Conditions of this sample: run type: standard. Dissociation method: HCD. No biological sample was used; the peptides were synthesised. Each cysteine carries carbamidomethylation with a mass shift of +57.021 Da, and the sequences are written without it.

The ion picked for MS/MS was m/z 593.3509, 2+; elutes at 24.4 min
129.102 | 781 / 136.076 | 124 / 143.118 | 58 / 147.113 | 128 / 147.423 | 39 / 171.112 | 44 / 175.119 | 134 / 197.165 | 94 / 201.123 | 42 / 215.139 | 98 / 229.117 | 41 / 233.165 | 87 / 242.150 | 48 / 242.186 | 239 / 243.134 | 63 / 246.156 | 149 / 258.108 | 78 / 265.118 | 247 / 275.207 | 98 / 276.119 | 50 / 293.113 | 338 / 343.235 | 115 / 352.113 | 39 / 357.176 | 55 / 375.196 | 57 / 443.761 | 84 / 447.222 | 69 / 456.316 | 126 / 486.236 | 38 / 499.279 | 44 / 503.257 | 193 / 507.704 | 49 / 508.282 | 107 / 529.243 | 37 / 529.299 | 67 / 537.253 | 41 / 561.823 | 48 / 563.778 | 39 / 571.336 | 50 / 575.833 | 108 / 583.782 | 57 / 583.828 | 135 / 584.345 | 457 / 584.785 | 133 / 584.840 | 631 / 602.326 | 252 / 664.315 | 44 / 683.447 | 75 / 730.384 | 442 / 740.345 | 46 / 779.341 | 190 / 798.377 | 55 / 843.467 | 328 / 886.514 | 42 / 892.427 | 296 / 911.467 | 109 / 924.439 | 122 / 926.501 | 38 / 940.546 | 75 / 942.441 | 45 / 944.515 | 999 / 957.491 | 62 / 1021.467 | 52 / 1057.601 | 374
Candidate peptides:
1. KLTIQVQEAR | 99%
Elemental formula: C51H92N16O16 | Calculated mass: 1184.6877 Da | Intensity explained: 53% | Backbone bonds with an ion: 9 of 9 | Precursor neutral mass: 1184.687 Da
Explained peaks:
129.102 | 781 [?] / 136.076 | 124 [?] / 143.118 | 58 [?] / 147.113 | 128 [?] / 147.423 | 39 [?] / 171.112 | 44 [?] / 175.119 | 134 [y1] / 197.165 | 94 [?] / 201.123 | 42 [?] / 215.139 | 98 [int LT] / 229.117 | 41 [?] / 233.165 | 87 [?] / 242.150 | 48 [int IQ] / 242.186 | 239 [b2] / 243.134 | 63 [?] / 246.156 | 149 [y2] / 258.108 | 78 [int QE] / 265.118 | 247 [?] / 275.207 | 98 [?] / 276.119 | 50 [?] / 293.113 | 338 [?] / 343.235 | 115 [b3] / 352.113 | 39 [?] / 357.176 | 55 [int VQE] / 375.196 | 57 [y3] / 443.761 | 84 [?] / 447.222 | 69 [?] / 456.316 | 126 [b4] / 486.236 | 38 [?] / 499.279 | 44 [?] / 503.257 | 193 [y4] / 507.704 | 49 [?] / 508.282 | 107 [?] / 529.243 | 37 [?] / 529.299 | 67 [y9²⁺] / 537.253 | 41 [?] / 561.823 | 48 [?] / 563.778 | 39 [?] / 571.336 | 50 [?] / 575.833 | 108 [?] / 583.782 | 57 [?] / 583.828 | 135 [?] / 584.345 | 457 [prec-H2O²⁺] / 584.785 | 133 [?] / 584.840 | 631 [prec-NH3²⁺] / 602.326 | 252 [y5] / 664.315 | 44 [?] / 683.447 | 75 [b6] / 730.384 | 442 [y6] / 740.345 | 46 [?] / 779.341 | 190 [?] / 798.377 | 55 [?] / 843.467 | 328 [y7] / 886.514 | 42 [?] / 892.427 | 296 [?] / 911.467 | 109 [?] / 924.439 | 122 [?] / 926.501 | 38 [y8-H2O] / 940.546 | 75 [b8] / 942.441 | 45 [?] / 944.515 | 999 [y8] / 957.491 | 62 [?] / 1021.467 | 52 [?] / 1057.601 | 374 [y9]